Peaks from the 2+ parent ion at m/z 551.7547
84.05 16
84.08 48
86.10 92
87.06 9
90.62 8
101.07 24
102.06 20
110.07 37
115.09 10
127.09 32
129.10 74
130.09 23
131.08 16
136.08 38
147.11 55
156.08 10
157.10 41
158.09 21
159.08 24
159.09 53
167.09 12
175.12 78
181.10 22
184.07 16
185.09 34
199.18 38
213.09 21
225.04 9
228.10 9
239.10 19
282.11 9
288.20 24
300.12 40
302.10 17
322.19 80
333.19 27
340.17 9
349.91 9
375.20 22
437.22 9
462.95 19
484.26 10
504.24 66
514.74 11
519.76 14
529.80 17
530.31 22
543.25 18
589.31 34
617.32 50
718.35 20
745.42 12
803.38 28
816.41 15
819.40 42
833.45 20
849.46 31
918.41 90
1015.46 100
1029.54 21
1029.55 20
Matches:
  SPDE[+57.0215]IEAER (0.90)
Molecular formula: C44H71N13O20 | Calculated mass: 1101.4938 Da | Mass error: +0.9 ppm | Explained intensity: 39% | Cleavages seen: 7 of 8 | From protein: Translation initiation factor IF-2 (infB, Q9HV55) | Organism: Pseudomonas aeruginosa
Identified fragments: 84.05: immonium E-H2O, 86.10: immonium L/I, 102.06: immonium E, 157.10: a2, 158.09: y1-NH3, 175.12: y1, 185.09: b2, 282.11: b3-H2O, 300.12: b3, 375.20: y3, 504.24: y4, 617.32: y5, 803.38: y6, 918.41: y7, 1015.46: y8

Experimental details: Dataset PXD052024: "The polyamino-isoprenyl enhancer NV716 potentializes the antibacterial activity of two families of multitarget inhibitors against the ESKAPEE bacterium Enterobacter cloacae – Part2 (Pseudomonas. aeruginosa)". Sample origin: Pseudomonas aeruginosa BWHPSA046. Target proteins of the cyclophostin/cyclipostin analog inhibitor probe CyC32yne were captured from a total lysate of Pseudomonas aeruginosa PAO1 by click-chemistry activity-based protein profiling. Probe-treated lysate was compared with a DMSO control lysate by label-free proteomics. The protease used was trypsin. MS/MS acquired on Q Exactive Plus. Charge deconvolution was applied to those fragments whose charge was readable.